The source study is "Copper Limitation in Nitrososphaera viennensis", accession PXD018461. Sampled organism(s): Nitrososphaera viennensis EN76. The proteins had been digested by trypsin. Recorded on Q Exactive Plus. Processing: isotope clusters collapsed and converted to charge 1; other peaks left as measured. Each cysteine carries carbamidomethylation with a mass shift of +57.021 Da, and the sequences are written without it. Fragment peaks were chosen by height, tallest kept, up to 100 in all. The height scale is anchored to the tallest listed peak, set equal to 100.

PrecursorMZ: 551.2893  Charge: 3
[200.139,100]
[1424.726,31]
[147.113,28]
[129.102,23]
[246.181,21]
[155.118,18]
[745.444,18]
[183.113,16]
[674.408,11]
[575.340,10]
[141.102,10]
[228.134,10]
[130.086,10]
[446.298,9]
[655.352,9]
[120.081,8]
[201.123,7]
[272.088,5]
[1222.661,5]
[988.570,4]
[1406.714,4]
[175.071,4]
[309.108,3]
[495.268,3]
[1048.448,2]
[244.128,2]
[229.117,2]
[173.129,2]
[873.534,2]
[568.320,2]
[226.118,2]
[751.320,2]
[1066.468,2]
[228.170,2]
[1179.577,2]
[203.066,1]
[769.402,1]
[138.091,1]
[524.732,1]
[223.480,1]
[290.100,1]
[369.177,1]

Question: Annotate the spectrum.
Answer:
147.11,y1+ +K
246.18,y2+ +V
446.30,y4+ +SI
575.34,y5+ +E
674.41,y6+ +V
745.44,y7+ +A
873.53,y8+ +K
988.57,y9+ +D
568.32,y10++ +F
1222.66,y11+ +S
655.35,y12++ +S
1424.73,y13+ +D
769.40,y14++ +I
228.13,b2+ +NI
129.10,y1-H2O+
130.09,y1-NH3+
228.17,y2-H2O+
1406.71,y13-H2O+
200.14,a2+
173.13,int SI-CO
175.07,int SS
183.11,int SI-H2O
201.12,int SI
203.07,int DS
229.12,int ID
244.13,int DK
272.09,int DSS-H2O
290.10,int DSS
120.08,Imm-F

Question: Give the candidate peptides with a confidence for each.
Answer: NIDSSFDKAVESIVK
Estimated confidence: 0.99